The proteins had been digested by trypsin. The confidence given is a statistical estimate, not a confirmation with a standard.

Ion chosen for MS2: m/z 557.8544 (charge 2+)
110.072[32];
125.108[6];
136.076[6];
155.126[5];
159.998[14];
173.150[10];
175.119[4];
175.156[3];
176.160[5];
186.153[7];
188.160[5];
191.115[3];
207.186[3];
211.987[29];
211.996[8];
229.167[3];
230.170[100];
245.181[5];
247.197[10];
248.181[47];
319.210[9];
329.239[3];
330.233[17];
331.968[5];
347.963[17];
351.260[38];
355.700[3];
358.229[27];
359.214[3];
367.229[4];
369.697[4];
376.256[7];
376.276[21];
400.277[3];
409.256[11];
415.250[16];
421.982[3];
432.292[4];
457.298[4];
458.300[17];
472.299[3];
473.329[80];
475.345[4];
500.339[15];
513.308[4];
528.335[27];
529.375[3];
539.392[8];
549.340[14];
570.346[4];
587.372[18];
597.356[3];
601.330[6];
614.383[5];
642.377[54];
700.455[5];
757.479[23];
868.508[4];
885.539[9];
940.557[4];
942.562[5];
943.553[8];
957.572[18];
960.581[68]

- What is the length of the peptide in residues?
  The peptide has 7 residues.

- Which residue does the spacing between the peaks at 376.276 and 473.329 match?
  The distance between the peaks is 97.053, which fits the residue mass of proline (P), 97.053.

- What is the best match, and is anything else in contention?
  #1 [TMT6plex]-AGAGRPK[TMT6plex] [0.90]

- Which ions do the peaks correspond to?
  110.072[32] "unknown";
125.108[6] "unknown";
136.076[6] "unknown";
155.126[5] "unknown";
159.998[14] "unknown";
173.150[10] "unknown";
175.119[4] "unknown";
175.156[3] "unknown";
176.160[5] "unknown";
186.153[7] "unknown";
188.160[5] "unknown";
191.115[3] "unknown";
207.186[3] "unknown";
211.987[29] "unknown";
211.996[8] "unknown";
229.167[3] "unknown";
230.170[100] "intact tag";
245.181[5] "unknown";
247.197[10] "unknown";
248.181[47] "unknown";
319.210[9] "unknown";
329.239[3] "unknown";
330.233[17] "a2";
331.968[5] "unknown";
347.963[17] "unknown";
351.260[38] "unknown";
355.700[3] "unknown";
358.229[27] "b2";
359.214[3] "unknown";
367.229[4] "unknown";
369.697[4] "unknown";
376.256[7] "unknown";
376.276[21] "y1";
400.277[3] "unknown";
409.256[11] "unknown";
415.250[16] "unknown";
421.982[3] "unknown";
432.292[4] "unknown";
457.298[4] "unknown";
458.300[17] "unknown";
472.299[3] "unknown";
473.329[80] "y2";
475.345[4] "unknown";
500.339[15] "unknown";
513.308[4] "unknown";
528.335[27] "unknown";
529.375[3] "unknown";
539.392[8] "unknown";
549.340[14] "precursor-NH3++";
570.346[4] "unknown";
587.372[18] "unknown";
597.356[3] "unknown";
601.330[6] "unknown";
614.383[5] "unknown";
642.377[54] "unknown";
700.455[5] "unknown";
757.479[23] "unknown";
868.508[4] "unknown";
885.539[9] "unknown";
940.557[4] "unknown";
942.562[5] "unknown";
943.553[8] "unknown";
957.572[18] "unknown";
960.581[68] "unknown"